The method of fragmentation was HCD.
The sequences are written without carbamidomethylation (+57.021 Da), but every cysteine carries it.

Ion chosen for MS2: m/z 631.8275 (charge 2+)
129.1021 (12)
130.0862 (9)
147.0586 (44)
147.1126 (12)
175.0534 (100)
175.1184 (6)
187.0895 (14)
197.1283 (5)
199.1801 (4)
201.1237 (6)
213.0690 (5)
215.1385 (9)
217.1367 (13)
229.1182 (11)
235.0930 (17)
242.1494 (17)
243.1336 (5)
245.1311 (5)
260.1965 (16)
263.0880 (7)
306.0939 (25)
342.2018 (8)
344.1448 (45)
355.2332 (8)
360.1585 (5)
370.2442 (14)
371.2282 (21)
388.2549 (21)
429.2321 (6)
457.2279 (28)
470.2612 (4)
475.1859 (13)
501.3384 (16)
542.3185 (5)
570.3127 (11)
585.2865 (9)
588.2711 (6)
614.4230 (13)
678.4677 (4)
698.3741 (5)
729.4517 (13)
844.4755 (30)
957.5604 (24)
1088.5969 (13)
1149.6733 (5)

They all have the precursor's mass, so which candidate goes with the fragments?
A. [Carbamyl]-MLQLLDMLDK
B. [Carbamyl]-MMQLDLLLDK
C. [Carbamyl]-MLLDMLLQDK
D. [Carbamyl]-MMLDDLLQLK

Which one? D, [Carbamyl]-MMLDDLLQLK. Matches (b and y ions) = 3 for A, 5 for B, 3 for C and 11 for D.

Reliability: 0.99
Peak identities:
y1-H2O: 129.1021
y1-NH3: 130.0862
a1: 147.0586
y1: 147.1126
b1: 175.0534
int LD-CO: 201.1237
int ML-CO: 217.1367
int LD: 229.1182
int LQ: 242.1494
int ML: 245.1311
y2: 260.1965
b2: 306.0939
int DLL: 342.2018
int LDD: 344.1448
int LLQ: 355.2332
int MLD: 360.1585
y3-H2O: 370.2442
y3-NH3: 371.2282
y3: 388.2549
int LDDL: 457.2279
int DLLQ: 470.2612
int MLDD: 475.1859
y4: 501.3384
y5: 614.4230
y6: 729.4517
y7: 844.4755
y8: 957.5604
y9: 1088.5969